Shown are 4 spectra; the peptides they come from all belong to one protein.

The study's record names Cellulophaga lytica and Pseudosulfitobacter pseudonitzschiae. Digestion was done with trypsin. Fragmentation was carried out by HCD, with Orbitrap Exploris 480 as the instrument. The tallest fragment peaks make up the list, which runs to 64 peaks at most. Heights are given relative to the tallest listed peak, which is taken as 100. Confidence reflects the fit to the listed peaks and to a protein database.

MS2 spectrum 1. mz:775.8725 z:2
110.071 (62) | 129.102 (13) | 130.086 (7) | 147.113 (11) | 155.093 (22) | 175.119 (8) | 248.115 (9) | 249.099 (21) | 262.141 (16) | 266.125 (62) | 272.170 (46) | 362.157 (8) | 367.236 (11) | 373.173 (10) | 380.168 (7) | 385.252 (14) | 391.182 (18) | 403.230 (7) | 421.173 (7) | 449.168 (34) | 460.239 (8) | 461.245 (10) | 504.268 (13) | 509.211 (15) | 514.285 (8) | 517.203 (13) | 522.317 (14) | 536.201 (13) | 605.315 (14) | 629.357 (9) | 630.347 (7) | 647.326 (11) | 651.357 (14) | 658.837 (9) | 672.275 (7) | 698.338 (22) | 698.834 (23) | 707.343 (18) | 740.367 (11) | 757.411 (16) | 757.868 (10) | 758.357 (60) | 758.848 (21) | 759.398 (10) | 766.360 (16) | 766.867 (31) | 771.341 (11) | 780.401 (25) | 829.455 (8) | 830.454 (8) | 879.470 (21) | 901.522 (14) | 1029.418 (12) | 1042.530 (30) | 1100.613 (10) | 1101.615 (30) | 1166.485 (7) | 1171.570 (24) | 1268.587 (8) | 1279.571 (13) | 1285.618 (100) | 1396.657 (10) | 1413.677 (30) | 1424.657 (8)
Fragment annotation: 175.119 [y1 +R], 272.170 [y2 +P], 385.252 [y3 +I], 522.317 [y4 +H], 651.357 [y5 +E], 780.401 [y6 +E], 879.470 [y7 +V], 1042.530 [y8 +Y], 1171.570 [y9 +E], 1285.618 [y10 +N], 1413.677 [y11 +Q], 707.343 [y11++], 266.125 [b2 +HQ], 380.168 [b3 +N], 509.211 [b4 +E], 672.275 [b5 +Y], 771.341 [b6 +V], 1029.418 [b8 +EE], 1166.485 [b9 +H], 1279.571 [b10 +I], 1268.587 [y10-NH3], 1396.657 [y11-NH3], 698.338 [y11-H2O++], 698.834 [y11-NH3++], 248.115 [b2-H2O], 249.099 [b2-NH3], 362.157 [b3-H2O], 766.867 [precursor-H2O++], 110.071 [imm(H)]
Peptide: HQNEYVEEHIPR
Chance of being right: 99%

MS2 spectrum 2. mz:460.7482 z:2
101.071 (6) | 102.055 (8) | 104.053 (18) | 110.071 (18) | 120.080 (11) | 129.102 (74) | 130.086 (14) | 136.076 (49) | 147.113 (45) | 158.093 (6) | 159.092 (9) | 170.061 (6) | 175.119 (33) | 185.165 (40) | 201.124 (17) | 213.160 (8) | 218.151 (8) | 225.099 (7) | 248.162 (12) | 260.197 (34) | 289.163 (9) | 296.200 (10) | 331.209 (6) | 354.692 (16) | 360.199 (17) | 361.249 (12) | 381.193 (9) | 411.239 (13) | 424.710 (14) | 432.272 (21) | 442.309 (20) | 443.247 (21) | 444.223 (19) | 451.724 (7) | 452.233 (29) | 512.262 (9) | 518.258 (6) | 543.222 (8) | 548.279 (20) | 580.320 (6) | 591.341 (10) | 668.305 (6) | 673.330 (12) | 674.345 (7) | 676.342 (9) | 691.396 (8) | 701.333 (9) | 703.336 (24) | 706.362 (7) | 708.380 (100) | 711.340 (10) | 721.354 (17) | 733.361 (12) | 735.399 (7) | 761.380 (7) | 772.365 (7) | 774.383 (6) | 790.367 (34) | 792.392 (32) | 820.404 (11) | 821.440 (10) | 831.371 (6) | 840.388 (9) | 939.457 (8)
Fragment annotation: 147.113 [y1 +K], 248.162 [y2 +T], 361.249 [y3 +I], 721.354 [y6 +DMN], 792.392 [y7 +A], 673.330 [b6], 774.383 [b7 +T], 129.102 [y1-H2O], 130.086 [y1-NH3], 543.222 [b5-NH3], 452.233 [precursor-NH3++], 104.053 [imm(M)]
Peptide: KADMNITK
Chance of being right: 99%

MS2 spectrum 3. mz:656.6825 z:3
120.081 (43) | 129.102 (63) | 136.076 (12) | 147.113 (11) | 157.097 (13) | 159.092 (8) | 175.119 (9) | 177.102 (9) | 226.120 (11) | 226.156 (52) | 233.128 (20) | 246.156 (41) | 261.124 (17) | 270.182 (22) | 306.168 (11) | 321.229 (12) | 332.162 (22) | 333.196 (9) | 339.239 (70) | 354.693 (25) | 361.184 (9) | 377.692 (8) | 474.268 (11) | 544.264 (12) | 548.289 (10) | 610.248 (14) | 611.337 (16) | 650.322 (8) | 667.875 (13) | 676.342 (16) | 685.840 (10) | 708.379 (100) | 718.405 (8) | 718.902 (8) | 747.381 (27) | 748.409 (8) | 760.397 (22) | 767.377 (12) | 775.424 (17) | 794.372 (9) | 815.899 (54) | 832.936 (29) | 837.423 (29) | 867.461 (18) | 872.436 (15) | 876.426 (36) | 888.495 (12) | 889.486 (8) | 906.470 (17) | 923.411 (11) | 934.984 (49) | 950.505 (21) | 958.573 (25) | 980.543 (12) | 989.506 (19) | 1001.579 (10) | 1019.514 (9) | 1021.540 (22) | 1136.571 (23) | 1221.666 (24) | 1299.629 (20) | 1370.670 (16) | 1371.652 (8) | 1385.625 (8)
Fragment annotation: 147.113 [y1 +K], 333.196 [y2 +W], 760.397 [y7], 888.495 [y8 +K], 1001.579 [y9 +L], 1221.666 [y11 +GY], 611.337 [y11++], 667.875 [y12++ +I], 718.405 [y13++ +T], 775.424 [y14++ +N], 832.936 [y15++ +D], 906.470 [y16++ +F], 934.984 [y17++ +G], 157.097 [b2 +VG], 129.102 [a2], 120.081 [imm(F)], 136.076 [imm(Y)], 159.092 [imm(W)], 718.902 [y13++ M+1]
Peptide: VGFDNTIGYLKGGIEAWK
Chance of being right: 99%
Apparently also in the isolation window: EAEKQAPILLEAQEMLR/3 at m/z 657.02, with 175.119 [y1], 548.289 [y4], 676.342 [y5], 747.381 [y6], 867.461 [b8], 876.426 [y7], 980.543 [b9], 989.506 [y8]

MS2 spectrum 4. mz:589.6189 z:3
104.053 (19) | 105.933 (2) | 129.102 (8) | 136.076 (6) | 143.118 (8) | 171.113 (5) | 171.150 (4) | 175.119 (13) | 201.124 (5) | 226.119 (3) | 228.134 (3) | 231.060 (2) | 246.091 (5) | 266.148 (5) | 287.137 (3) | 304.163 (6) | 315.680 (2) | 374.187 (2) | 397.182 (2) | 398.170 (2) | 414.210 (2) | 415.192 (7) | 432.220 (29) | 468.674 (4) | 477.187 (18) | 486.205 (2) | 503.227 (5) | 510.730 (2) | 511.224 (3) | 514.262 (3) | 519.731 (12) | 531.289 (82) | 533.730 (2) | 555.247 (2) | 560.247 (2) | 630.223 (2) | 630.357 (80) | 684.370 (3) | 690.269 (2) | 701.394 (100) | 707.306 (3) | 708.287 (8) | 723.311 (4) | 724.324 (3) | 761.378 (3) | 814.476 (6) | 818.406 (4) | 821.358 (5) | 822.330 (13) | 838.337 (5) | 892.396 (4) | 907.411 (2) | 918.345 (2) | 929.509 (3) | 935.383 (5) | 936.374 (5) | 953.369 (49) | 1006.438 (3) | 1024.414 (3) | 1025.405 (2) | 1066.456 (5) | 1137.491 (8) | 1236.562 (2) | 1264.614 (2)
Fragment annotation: 175.119 [y1 +R], 304.163 [y2 +E], 432.220 [y3 +Q], 531.289 [y4 +V], 266.148 [y4++], 630.357 [y5 +V], 315.680 [y5++], 701.394 [y6 +A], 814.476 [y7 +I], 929.509 [y8 +D], 1264.614 [y11 +GYD], 761.378 [y13++ +KE], 818.406 [y14++ +N], 246.091 [b2 +MN], 374.187 [b3 +K], 503.227 [b4 +E], 560.247 [b5 +G], 723.311 [b6 +Y], 838.337 [b7 +D], 953.369 [b8 +D], 477.187 [b8++], 1066.456 [b9 +I], 533.730 [b9++], 1137.491 [b10 +A], 1236.562 [b11 +V], 287.137 [y2-NH3], 414.210 [y3-H2O], 415.192 [y3-NH3], 514.262 [y4-NH3], 684.370 [y6-NH3], 486.205 [b4-NH3], 468.674 [b8-NH3++], 143.118 [int. AV-CO], 171.113 [int. AV], 228.134 [int. VQ], 231.060 [int. DD], 104.053 [imm(M)], 136.076 [imm(Y)]
Peptide: MNKEGYDDIAVVQER
Chance of being right: 99%

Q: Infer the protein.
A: Beta-lactamase domain protein (Celly_2208, F0RFQ4, Cellulophaga lytica).

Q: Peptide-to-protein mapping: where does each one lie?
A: MNKEGYDDIAVVQER (240-254), HQNEYVEEHIPR (280-291), VGFDNTIGYLKGGIEAWK (335-352), KADMNITK (455-462).

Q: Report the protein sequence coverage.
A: Coverage by residue: 53 of 469 (11%).